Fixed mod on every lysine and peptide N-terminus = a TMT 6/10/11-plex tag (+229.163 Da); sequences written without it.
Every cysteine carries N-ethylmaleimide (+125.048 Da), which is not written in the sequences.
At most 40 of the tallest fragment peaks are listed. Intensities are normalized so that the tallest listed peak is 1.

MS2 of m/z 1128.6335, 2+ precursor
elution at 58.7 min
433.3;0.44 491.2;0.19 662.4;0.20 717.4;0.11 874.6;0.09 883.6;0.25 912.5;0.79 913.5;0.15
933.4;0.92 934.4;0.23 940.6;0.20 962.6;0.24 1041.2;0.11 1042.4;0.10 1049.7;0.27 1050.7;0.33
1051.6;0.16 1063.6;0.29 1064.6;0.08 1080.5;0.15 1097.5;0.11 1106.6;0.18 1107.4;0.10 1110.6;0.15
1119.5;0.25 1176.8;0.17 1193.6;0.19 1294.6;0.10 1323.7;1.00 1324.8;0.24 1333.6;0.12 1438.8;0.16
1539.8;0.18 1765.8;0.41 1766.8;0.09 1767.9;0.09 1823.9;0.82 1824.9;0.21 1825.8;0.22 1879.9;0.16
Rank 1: FNPETDFLTGKDGK (firm)
Modified residues: only the fixed ones | Formula: C94[13C]12H165N20[15N]3O30 | Monoisotopic mass: 2255.2406 Da | Precursor error: +5.2 ppm | Matched intensity: 81% | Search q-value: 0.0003 | Source protein: Aconitate hydratase, mitochondrial (Aco2, Q99KI0) | Position in protein: 507-520 | Precursor neutral mass: 2255.252 Da | Stretches of unproven order: P3-E4, G10-D12, G13-K14
Annotation:
433.3  y(2)
491.2  b(2)
662.4  y(8)(2+)
717.4  b(4)
874.6  y(12)-H2O(2+)
883.6  y(12)(2+)
912.5  b(12)(2+)
933.4  b(6)
934.4  b(6) 13C
940.6  y(13)(2+)
962.6  y(5)
1063.6  y(6)
1064.6  y(6) 13C
1080.5  b(7)
1119.5  parent-H2O(2+)
1176.8  y(7)
1193.6  b(8)
1294.6  b(9)
1323.7  y(8)
1324.8  y(8) 13C
1333.6  b(10)-H2O
1438.8  y(9)
1539.8  y(10)
1765.8  y(12)
1766.8  y(12) 13C
1823.9  b(12)
1824.9  b(12) 13C
1879.9  y(13)

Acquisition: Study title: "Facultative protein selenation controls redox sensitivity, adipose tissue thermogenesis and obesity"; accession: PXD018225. The sample derives from Mus musculus. The proteins had been digested by trypsin. Spectra were acquired by CID fragmentation; the instrument was LTQ Orbitrap Velos. MS2 resolution: low (0.5 m/z tolerance).